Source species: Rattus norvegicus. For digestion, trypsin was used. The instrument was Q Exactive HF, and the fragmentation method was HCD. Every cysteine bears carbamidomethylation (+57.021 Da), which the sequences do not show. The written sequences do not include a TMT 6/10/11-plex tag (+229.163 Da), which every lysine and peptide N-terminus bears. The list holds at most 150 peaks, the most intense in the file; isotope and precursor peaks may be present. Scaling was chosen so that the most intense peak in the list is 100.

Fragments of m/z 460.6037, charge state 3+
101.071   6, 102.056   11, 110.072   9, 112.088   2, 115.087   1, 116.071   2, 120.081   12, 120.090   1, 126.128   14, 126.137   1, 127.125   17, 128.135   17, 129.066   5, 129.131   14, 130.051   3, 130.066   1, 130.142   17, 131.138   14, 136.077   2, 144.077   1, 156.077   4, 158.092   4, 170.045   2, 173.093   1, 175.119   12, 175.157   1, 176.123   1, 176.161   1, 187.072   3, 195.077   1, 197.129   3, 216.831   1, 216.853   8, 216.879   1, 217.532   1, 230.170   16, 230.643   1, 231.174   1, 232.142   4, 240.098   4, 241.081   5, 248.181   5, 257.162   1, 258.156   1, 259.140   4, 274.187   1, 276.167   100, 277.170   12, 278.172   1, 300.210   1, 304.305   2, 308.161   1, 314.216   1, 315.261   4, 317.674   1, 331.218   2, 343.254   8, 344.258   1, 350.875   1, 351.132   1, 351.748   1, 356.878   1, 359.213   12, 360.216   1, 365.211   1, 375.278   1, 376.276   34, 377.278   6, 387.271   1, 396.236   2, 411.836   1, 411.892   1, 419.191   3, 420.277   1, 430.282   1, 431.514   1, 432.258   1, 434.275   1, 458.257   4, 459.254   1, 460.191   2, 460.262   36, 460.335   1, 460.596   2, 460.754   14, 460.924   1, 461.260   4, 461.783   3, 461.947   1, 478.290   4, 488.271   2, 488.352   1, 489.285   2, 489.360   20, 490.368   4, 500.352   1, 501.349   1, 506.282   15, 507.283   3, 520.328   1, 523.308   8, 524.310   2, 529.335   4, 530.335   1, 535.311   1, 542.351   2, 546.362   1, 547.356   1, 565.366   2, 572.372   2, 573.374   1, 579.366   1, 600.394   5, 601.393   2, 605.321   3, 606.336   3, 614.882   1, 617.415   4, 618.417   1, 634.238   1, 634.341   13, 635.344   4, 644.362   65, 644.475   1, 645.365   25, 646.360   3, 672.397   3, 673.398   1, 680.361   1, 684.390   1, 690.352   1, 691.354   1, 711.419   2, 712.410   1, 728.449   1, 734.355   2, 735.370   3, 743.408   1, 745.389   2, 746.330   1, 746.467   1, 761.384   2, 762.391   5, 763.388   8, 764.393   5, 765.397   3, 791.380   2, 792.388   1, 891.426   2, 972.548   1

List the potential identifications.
{"EFQEQLK": "very high, 99%"}

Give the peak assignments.
  376.276 y1
  489.360 y2
  130.142 tag reporter
  128.135 tag reporter
  127.125 tag reporter
  230.170 intact tag
  506.282 b2
  129.131 tag reporter
  126.128 tag reporter
  131.138 tag reporter
  634.341 b3
  120.081 imm F
  359.213 b1
  102.056 imm E
  763.388 b4
  377.278 y1 iso1
  101.071 imm Q
  600.394 y3-NH3
  764.393 b4 iso1
  478.290 a2
  635.344 b3 iso1
  617.415 y3
  490.368 y2 iso1
  507.283 b2 iso1
  765.397 b4 iso2
  331.218 a1
  488.271 b2-H2O
  601.393 y3-NH3 iso1
  746.467 y4
  360.216 b1 iso1
  231.174 intact tag iso1
  618.417 y3 iso1
  728.449 y4-H2O

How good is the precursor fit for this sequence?
Calc. m/z 460.6027, error +2.2 ppm.

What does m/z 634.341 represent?
It is b3 at m/z 634.341: the first 3 residues (EFQ), charge 1+.